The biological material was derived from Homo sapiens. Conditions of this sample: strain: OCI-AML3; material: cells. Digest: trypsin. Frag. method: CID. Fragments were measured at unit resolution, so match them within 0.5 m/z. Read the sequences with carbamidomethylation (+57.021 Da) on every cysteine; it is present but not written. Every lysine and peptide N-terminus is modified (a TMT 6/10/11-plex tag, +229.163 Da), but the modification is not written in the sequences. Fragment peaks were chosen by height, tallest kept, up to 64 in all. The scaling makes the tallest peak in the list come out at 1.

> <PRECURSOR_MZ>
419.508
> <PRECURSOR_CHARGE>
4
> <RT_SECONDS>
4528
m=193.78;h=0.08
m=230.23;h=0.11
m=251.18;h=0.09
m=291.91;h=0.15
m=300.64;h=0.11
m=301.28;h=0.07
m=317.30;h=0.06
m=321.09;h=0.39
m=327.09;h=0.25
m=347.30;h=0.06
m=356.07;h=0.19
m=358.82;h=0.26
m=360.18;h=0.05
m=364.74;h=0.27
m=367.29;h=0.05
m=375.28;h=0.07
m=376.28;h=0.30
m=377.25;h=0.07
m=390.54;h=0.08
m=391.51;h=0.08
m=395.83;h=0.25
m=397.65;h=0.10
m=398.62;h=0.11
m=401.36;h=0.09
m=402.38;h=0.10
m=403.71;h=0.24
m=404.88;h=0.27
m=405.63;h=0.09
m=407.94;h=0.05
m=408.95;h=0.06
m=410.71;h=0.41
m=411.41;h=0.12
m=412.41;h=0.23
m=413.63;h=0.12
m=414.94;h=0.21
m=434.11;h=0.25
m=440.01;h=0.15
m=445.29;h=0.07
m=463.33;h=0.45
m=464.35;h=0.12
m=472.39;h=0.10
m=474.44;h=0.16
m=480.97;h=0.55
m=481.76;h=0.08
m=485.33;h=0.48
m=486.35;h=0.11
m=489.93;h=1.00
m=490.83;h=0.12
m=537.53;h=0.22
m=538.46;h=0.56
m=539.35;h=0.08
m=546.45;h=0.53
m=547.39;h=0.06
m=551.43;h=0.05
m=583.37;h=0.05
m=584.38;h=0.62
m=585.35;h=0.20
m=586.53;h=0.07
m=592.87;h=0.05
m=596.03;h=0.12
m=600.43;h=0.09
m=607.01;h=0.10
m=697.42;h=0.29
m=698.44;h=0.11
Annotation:
376.28 y1
463.33 y2
600.43 y3
489.93 y6++
546.45 y7++
596.03 y8++
317.30 b1
485.33 b3
584.38 b4
697.42 b5
474.44 b7++
538.46 b8++
607.01 b9++
445.29 y2-H2O
583.37 y3-NH3
364.74 y4++ or y7+++
377.25 y1 isotope
464.35 y2 isotope
486.35 b3 isotope
585.35 b4 isotope
698.44 b5 isotope
Possible peptides:
1) SPAVLHLQHSK	almost certain
Mods: only the fixed ones | Theoretical neutral mass: 1673.9983 Da | Intensity explained: 48% | Organism: Homo sapiens | Neutral mass: 1674.003 Da